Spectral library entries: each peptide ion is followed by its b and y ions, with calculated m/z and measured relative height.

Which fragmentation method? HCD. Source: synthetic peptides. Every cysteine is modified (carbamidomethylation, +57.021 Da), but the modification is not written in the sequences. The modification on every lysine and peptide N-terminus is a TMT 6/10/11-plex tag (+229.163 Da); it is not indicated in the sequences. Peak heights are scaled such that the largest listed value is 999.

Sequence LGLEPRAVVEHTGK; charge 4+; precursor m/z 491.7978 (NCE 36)
m/z: 267.676; Int: 30 "y3(2+)"
m/z: 336.206; Int: 60 "y4(2+)"
m/z: 343.254; Int: 50 "b1"
m/z: 376.276; Int: 120 "y1"
m/z: 400.276; Int: 90 "b2"
m/z: 433.297; Int: 699 "y2"
m/z: 441.596; Int: 120 "y10(3+)"
m/z: 448.282; Int: 50 "b6(2+)"
m/z: 477.615; Int: 100 "b11(3+)"
m/z: 483.800; Int: 40 "b7(2+)"
m/z: 511.298; Int: 30 "b12(3+)"
m/z: 513.360; Int: 190 "b3"
m/z: 530.305; Int: 30 "b13(3+)"
m/z: 533.335; Int: 170 "b8(2+)"
m/z: 534.345; Int: 669 "y3"
m/z: 582.869; Int: 220 "b9(2+)"
m/z: 642.402; Int: 569 "b4"
m/z: 647.390; Int: 999 "b10(2+)"
m/z: 661.891; Int: 10 "y10(2+)"
m/z: 671.404; Int: 40 "y4"
m/z: 715.919; Int: 60 "b11(2+)"
m/z: 800.446; Int: 10 "y5"
m/z: 811.465; Int: 20 "y13(2+)"
m/z: 1293.773; Int: 20 "b10"

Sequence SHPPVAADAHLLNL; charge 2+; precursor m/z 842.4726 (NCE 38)
m/z: 246.145; Int: 60 "y2"
m/z: 317.202; Int: 280 "b1"
m/z: 445.258; Int: 90 "b7(2+)"
m/z: 454.261; Int: 869 "b2"
m/z: 502.772; Int: 999 "b8(2+)"
m/z: 538.290; Int: 889 "b9(2+)"
m/z: 606.820; Int: 929 "b10(2+)"
m/z: 609.372; Int: 40 "y5"
m/z: 663.362; Int: 300 "b11(2+)"
m/z: 680.409; Int: 20 "y6"
m/z: 719.904; Int: 60 "b12(2+)"
m/z: 747.435; Int: 110 "b5"
m/z: 776.925; Int: 50 "b13(2+)"
m/z: 818.472; Int: 100 "b6"
m/z: 889.509; Int: 70 "b7"
m/z: 1004.536; Int: 470 "b8"
m/z: 1075.573; Int: 769 "b9"
m/z: 1133.631; Int: 10 "y11"
m/z: 1212.632; Int: 40 "b10"
m/z: 1230.684; Int: 50 "y12"

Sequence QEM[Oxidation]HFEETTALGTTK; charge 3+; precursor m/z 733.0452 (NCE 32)
m/z: 120.081; Int: 40 "imm(F)"
m/z: 358.229; Int: 20 "b1"
m/z: 376.276; Int: 160 "y1"
m/z: 386.186; Int: 210 "b4(2+)"
m/z: 459.721; Int: 160 "b5(2+)"
m/z: 477.323; Int: 200 "y2"
m/z: 487.271; Int: 70 "b2"
m/z: 524.242; Int: 350 "b6(2+)"
m/z: 578.371; Int: 230 "y3"
m/z: 588.763; Int: 470 "b7(2+)"
m/z: 634.307; Int: 70 "b3"
m/z: 635.393; Int: 999 "y4"
m/z: 639.287; Int: 220 "b8(2+)"
m/z: 689.811; Int: 110 "b9(2+)"
m/z: 725.330; Int: 110 "b10(2+)"
m/z: 748.477; Int: 450 "y5"
m/z: 771.366; Int: 130 "b4"
m/z: 781.872; Int: 30 "b11(2+)"
m/z: 810.382; Int: 20 "b12(2+)"
m/z: 819.514; Int: 230 "y6"
m/z: 918.434; Int: 50 "b5"
m/z: 920.561; Int: 140 "y7"
m/z: 1021.609; Int: 70 "y8"
m/z: 1047.477; Int: 20 "b6"
m/z: 1150.652; Int: 50 "y9"
m/z: 1176.519; Int: 20 "b7"
m/z: 1279.694; Int: 30 "y10"

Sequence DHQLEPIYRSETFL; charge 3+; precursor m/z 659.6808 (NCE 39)
m/z: 132.102; Int: 90 "y1"
m/z: 241.632; Int: 140 "b2(2+)"
m/z: 279.170; Int: 40 "y2"
m/z: 305.661; Int: 999 "b3(2+)"
m/z: 345.197; Int: 440 "b1"
m/z: 362.203; Int: 110 "b4(2+)"
m/z: 426.724; Int: 60 "b5(2+)"
m/z: 475.251; Int: 50 "b6(2+)"
m/z: 482.256; Int: 849 "b2"
m/z: 610.315; Int: 350 "b3"
m/z: 691.375; Int: 10 "b9(2+)"
m/z: 723.399; Int: 80 "b4"
m/z: 752.394; Int: 30 "y6"
m/z: 799.412; Int: 40 "b11(2+)"
m/z: 849.936; Int: 20 "b12(2+)"
m/z: 852.441; Int: 80 "b5"
m/z: 915.457; Int: 90 "y7"
m/z: 1028.541; Int: 50 "y8"
m/z: 1125.594; Int: 330 "y9"
m/z: 1254.636; Int: 50 "y10"
m/z: 1367.721; Int: 10 "y11"